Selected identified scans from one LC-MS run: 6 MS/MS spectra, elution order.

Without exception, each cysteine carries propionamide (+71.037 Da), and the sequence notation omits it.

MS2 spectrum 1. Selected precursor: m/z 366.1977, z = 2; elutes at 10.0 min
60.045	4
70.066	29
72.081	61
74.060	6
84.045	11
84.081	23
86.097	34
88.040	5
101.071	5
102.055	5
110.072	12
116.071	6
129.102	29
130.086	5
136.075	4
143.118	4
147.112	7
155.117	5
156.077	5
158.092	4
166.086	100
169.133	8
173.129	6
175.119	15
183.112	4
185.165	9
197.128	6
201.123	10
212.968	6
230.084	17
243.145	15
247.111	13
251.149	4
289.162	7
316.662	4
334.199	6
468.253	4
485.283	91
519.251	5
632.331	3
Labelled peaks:
  175.119 y1
  289.162 y3
  485.283 y5
  243.145 y5^2+
  316.662 y6^2+
  247.111 b2
  158.092 y1-NH3
  468.253 y5-NH3
  183.112 b2-CH4SO
  334.199 precursor-CH4SO^2+
  169.133 internal PV-CO
  197.128 internal PV
  70.066 immonium P
  72.081 immonium V
Leading candidate: VM[Oxidation]PVGGR (prob. 0.99)
Modified residues: oxidation on M2; Calculated monoisotopic mass: 730.3796 Da; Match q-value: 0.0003; Residues the ladder does not order: P3-V4

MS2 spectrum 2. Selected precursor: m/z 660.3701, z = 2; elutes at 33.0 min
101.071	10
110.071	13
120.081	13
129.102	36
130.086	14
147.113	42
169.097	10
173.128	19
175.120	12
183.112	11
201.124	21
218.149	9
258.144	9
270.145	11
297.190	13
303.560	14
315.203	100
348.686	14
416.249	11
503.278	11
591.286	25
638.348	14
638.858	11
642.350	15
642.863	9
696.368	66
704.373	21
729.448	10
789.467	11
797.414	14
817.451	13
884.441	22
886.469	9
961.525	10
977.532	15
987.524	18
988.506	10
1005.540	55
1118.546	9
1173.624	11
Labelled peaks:
  147.113 y1
  218.149 y2
  315.203 y3
  416.249 y4
  503.278 y5
  729.448 y7
  591.286 b5
  704.373 b6
  817.451 b7
  1005.540 b9
  1173.624 b11
  129.102 y1-H2O
  130.086 y1-NH3
  201.124 y2-NH3
  297.190 y3-H2O
  886.469 b8-H2O
  987.524 b9-H2O
  988.506 b9-NH3
  977.532 a9
  169.097 internal PA
  270.145 internal TPA
Leading candidate: RVYGDIISTPAK (prob. 0.99)
Modified residues: none; Calculated monoisotopic mass: 1318.7245 Da; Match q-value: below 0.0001; Residues the ladder does not order: R1-D5

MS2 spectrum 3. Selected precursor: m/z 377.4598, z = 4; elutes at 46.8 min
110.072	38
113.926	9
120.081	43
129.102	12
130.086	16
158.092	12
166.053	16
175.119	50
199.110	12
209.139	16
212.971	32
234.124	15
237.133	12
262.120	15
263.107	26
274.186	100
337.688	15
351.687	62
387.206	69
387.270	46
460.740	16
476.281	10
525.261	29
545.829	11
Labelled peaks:
  175.119 y1
  274.186 y2
  387.270 y3
  237.133 b2
  351.687 b6^2+
  387.206 b7^2+
  460.740 b8^2+
  525.261 b9^2+
  158.092 y1-NH3
  209.139 a2
  110.072 immonium H
  120.081 immonium F
Leading candidate: HVQLSHAFEALVR (prob. 0.99)
Modified residues: none; Calculated monoisotopic mass: 1505.8103 Da; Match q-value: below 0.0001; Residues the ladder does not order: H1-V2, Q3-H6

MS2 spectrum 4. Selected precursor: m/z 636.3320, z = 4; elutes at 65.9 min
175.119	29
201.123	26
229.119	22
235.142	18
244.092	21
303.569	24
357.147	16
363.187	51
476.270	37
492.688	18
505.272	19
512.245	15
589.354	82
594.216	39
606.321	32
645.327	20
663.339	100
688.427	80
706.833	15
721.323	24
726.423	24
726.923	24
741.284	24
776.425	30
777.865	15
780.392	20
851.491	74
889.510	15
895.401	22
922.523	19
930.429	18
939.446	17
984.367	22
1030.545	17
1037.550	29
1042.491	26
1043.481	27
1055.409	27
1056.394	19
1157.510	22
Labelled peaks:
  175.119 y1
  505.272 y5
  606.321 y6
  663.339 y7
  776.425 y8
  889.510 y9
  721.323 b15^2+
  777.865 b16^2+
  645.327 y7-H2O
Leading candidate: AADPTFAM[Oxidation]GHAIANGLVLIGTGSSVR (prob. 0.90)
Modified residues: oxidation on M8; Calculated monoisotopic mass: 2541.3010 Da; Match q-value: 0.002; Residues the ladder does not order: A1-G15, G22-V25

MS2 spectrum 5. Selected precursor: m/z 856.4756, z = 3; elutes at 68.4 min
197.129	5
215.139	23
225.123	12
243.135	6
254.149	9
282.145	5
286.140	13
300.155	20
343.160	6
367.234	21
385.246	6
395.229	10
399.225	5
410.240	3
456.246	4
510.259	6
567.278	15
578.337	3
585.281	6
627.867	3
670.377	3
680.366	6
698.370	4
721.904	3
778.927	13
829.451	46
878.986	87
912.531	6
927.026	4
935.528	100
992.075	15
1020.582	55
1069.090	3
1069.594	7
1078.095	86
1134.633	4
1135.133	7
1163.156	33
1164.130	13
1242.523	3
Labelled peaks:
  912.531 y9
  578.337 y11^2+
  627.867 y12^2+
  721.904 y14^2+
  778.927 y15^2+
  829.451 y16^2+
  878.986 y17^2+
  935.528 y18^2+
  992.075 y19^2+
  1020.582 y20^2+
  1078.095 y21^2+
  1134.633 y22^2+
  1163.156 y23^2+
  243.135 b2
  300.155 b3
  585.281 b6
  698.370 b7
  927.026 y18-NH3^2+
  1069.090 y21-H2O^2+
  1069.594 y21-NH3^2+
  225.123 b2-H2O
  282.145 b3-H2O
  395.229 b4-H2O
  510.259 b5-H2O
  567.278 b6-H2O
  680.366 b7-H2O
  215.139 a2
  670.377 a7
  286.140 internal GID
  343.160 internal GIDG
  399.225 internal LGID
  1135.133 y22^2+ 13C
Leading candidate: ELGIDGLIVTNSTVSRPASLQGALR (prob. 0.99)
Modified residues: none; Calculated monoisotopic mass: 2566.4079 Da; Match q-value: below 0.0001; Residues the ladder does not order: E1-L2, S12-T13, S15-R16, P17-R25

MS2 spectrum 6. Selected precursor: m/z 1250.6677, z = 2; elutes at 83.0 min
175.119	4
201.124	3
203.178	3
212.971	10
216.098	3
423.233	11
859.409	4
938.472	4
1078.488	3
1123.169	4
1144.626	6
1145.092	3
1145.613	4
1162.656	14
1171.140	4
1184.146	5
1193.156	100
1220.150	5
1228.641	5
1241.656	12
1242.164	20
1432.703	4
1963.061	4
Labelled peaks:
  175.119 y1
  423.233 y3
  1162.656 y9
  1144.626 y19^2+
  1193.156 y20^2+
  938.472 b8
  1963.061 b17
  1145.613 y9-NH3
  1184.146 y20-H2O^2+
  1241.656 precursor-H2O^2+
  1242.164 precursor-NH3^2+
Leading candidate: DPLLLEEQLTADEILIRDTFR (prob. 0.90)
Modified residues: none; Calculated monoisotopic mass: 2499.3221 Da; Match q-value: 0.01; Residues the ladder does not order: L3-Q8, L9-D12, E13-R17, T19-F20

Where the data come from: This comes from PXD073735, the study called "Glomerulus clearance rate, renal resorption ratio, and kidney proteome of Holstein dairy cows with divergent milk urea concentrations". The sample material stems from Bos taurus. Recorded for this sample: strain: German Holstein; material: kidney cortex and medulla; medium: total mixed ration, 15% crude protein. Proteolytic enzyme: trypsin. Analysis was carried out on Q Exactive HF.